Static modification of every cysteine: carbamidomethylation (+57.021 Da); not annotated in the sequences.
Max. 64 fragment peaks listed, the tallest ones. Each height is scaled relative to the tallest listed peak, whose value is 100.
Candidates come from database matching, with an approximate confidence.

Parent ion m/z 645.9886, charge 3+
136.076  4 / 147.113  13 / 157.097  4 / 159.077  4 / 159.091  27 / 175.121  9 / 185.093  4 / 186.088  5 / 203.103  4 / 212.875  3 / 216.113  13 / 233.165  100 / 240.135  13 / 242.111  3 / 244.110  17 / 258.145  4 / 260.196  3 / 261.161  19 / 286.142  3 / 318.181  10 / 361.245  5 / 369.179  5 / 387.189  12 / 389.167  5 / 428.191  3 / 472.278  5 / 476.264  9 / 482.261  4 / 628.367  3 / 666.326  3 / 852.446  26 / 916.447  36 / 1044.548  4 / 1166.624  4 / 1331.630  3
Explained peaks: y1 = 147.113, int(TG) = 159.077, imm W = 159.091, int(TT-H2O) = 185.093, int(TT) = 203.103, int(GW-CO) = 216.113, a2 = 233.165, int(GW) = 244.110, y2-H2O = 258.145, b2 = 261.161, b3 = 318.181, int(TTGE) = 389.167, y4-CH4SO = 472.278, y12²⁺ = 666.326, y8-CH4SO = 852.446, y8 = 916.447, y9 = 1044.548, y12 = 1331.630
Call: FLGWTTGEKPGPELM[Oxidation]EK, highly likely, 90%
Molecular formula: C88H134N20O27S | Calculated monoisotopic mass: 1934.9448 Da | Error: -0.4 ppm | Explained intensity: 76% | Order taken from the database: F1-L2, W4-T5, T6-E8, P10-E16

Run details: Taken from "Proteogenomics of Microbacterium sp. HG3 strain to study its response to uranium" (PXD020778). The analysed material came from Microbacterium sp. Experimental condition: strain: HG3. Digested with trypsin. MS/MS acquired on Q Exactive HF.